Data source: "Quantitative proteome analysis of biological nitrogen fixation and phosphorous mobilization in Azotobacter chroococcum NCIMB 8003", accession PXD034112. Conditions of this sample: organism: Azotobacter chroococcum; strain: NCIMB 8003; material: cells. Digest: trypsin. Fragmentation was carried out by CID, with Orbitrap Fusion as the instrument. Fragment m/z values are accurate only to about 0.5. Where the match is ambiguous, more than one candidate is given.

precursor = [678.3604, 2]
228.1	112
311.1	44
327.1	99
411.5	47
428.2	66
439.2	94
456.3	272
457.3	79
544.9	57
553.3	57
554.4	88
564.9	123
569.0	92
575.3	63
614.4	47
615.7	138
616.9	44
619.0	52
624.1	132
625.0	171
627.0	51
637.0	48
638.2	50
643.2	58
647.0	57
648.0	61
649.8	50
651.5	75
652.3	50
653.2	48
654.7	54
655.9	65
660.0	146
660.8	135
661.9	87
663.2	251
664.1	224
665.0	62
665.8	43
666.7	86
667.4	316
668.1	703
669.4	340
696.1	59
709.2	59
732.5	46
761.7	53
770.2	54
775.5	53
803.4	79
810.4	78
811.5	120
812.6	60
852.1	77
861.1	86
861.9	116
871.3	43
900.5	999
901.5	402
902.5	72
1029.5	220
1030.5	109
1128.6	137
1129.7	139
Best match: LNVEPDLDVWR (prob. 99%)
Modified residues: none
Elemental formula: C61H94N16O19
Theoretical neutral mass: 1354.6881 Da
Precursor mass error: +13.4 ppm
Bonds covered: 6 of 10
Order taken from the database: L1-N2, D8-R11
Identified fragments: y7 900.5 | b6 668.1 | y7 M+1 901.5 | b4 456.3 | y8 1029.5 | y9 1128.6 | y9++ 564.9 | b2 228.1 | y8 M+1 1030.5 | b3 327.1 | b4-NH3 439.2 | b4 M+1 457.3 | y6 803.4 | a4 428.2 | y4 575.3 | b5 553.3